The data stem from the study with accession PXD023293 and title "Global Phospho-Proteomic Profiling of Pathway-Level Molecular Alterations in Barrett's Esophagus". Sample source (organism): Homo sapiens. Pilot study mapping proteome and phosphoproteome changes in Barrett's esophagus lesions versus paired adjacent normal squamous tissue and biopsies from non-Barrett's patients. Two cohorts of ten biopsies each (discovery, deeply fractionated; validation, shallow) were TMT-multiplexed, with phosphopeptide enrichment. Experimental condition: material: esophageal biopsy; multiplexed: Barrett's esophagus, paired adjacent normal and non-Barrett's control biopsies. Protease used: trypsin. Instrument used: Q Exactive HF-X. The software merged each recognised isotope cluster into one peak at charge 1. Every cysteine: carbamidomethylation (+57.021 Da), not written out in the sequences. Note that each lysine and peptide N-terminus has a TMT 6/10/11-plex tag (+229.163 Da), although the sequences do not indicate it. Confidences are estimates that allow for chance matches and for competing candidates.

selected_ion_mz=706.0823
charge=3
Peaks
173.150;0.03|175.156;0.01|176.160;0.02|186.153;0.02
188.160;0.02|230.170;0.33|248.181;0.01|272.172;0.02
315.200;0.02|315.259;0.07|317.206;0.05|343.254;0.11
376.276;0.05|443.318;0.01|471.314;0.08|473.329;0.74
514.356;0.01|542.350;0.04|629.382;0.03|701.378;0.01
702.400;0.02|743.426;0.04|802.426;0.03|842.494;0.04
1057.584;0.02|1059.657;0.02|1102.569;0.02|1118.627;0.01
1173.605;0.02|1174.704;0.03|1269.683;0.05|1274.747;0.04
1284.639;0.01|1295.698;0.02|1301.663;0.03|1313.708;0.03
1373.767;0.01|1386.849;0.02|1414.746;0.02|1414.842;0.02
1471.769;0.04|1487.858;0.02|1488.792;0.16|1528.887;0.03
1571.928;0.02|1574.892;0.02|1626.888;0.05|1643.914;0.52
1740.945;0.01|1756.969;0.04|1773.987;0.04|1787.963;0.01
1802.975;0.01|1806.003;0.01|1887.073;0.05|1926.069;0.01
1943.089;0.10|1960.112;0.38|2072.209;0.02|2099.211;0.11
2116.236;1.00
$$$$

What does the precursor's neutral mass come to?
Neutral mass = 3 × (m/z − 1.00728) = 2115.225 Da.

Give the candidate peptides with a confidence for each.
LQASNVTNKNDPK [99%]

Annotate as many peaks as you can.
y1 +K = 376.276, y2 +P = 473.329, y4 +ND = 702.400, y5 +K = 1059.657, y7 +TN = 1274.747, y9 +NV = 1487.858, y10 +S = 1574.892, y12 +QA = 1773.987, b1 +L = 343.254, b2 +Q = 471.314, b3 +A = 542.350, b4 +S = 629.382, b5 +N = 743.426, b6 +V = 842.494, b8 +TN = 1057.584, b9 +K = 1414.842, b10 +N = 1528.887, b11 +D = 1643.914, y12-NH3 = 1756.969, b11-NH3 = 1626.888, a1 = 315.259, a2 = 443.318, a3 = 514.356, a9 = 1386.849, precursor = 2116.236, internal-NKND = 701.378, whole tag = 230.170

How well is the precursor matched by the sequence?
The error is -0.3 ppm relative to the theoretical m/z of 706.0825.

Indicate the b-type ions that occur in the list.
b1, b2, b3, b4, b5, b6, b8, b9, b10 and b11.

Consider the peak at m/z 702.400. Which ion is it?
It is y4 at m/z 702.400: the last 4 residues (NDPK), charge 1+.

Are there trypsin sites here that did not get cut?
1, after K9.